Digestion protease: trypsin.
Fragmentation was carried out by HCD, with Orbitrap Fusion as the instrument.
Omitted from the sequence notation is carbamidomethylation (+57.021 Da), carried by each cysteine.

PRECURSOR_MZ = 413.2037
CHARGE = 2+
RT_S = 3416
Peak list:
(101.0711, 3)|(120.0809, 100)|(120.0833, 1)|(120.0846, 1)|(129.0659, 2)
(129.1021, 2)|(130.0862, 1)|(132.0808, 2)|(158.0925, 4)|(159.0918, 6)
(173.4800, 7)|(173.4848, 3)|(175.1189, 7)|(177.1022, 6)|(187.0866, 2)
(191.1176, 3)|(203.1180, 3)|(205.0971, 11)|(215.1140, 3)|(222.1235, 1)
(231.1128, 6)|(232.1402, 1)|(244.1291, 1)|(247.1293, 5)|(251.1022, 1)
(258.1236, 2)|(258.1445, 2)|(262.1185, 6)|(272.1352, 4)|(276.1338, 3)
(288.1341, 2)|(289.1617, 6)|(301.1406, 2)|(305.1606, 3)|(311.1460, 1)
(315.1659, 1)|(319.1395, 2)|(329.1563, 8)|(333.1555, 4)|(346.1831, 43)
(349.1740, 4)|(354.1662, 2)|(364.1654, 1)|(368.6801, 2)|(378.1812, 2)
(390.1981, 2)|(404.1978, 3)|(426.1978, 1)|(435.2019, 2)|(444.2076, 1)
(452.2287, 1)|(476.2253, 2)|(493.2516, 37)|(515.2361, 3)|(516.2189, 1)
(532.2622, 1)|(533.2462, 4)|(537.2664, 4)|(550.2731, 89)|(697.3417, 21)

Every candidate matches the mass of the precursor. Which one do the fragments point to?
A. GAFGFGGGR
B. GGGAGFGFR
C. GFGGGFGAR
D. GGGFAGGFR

Choice A (GAFGFGGGR). Matches (b and y ions) = 12 for A, 1 for B, 4 for C and 2 for D.

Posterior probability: 99%
Explained peaks: 101.0711 a2 | 120.0809 F immonium | 129.0659 b2 | 158.0925 y1-NH3 | 175.1189 y1 | 177.1022 internal FG-CO | 205.0971 internal FG | 215.1140 y2-NH3 | 232.1402 y2 | 247.1293 y5++ | 258.1236 b3-H2O | 262.1185 internal GFG | 272.1352 y3-NH3 | 276.1338 b3 | 289.1617 y3 | 305.1606 a4 | 319.1395 internal GFGG | 329.1563 y4-NH3 | 333.1555 b4 | 346.1831 y4 | 349.1740 y7++ | 404.1978 prec-H2O++ | 476.2253 y5-NH3 | 493.2516 y5 | 533.2462 y6-NH3 | 550.2731 y6 | 697.3417 y7